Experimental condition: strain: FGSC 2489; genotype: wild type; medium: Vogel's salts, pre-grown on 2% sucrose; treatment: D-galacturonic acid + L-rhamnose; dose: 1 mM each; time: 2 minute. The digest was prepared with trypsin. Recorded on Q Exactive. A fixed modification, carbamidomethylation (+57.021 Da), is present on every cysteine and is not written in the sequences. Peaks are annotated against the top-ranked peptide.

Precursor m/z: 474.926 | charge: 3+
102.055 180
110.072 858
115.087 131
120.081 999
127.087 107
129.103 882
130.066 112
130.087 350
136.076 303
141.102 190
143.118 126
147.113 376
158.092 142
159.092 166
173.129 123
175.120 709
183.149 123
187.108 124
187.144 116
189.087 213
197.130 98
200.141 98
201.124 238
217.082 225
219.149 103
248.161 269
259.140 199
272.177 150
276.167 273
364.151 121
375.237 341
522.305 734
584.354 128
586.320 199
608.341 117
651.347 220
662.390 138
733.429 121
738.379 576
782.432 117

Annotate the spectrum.
| m/z | ion |
|---|---|
| 102.055 | imm. E |
| 120.081 | imm. F |
| 158.092 | y1-NH3 |
| 173.129 | internal SL-CO |
| 175.120 | y1 |
| 187.108 | internal VS |
| 189.087 | internal SE-CO |
| 200.141 | b2 |
| 201.124 | internal SL |
| 217.082 | internal SE |
| 259.140 | y2-NH3 |
| 276.167 | y2 |
| 364.151 | internal SEF |
| 375.237 | y3 |
| 522.305 | y4 |
| 586.320 | b6 |
| 651.347 | y5 |
| 738.379 | y6 |

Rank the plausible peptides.
AKEGSLVSEFVTR, confident, 99%

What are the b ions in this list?
b2 and b6.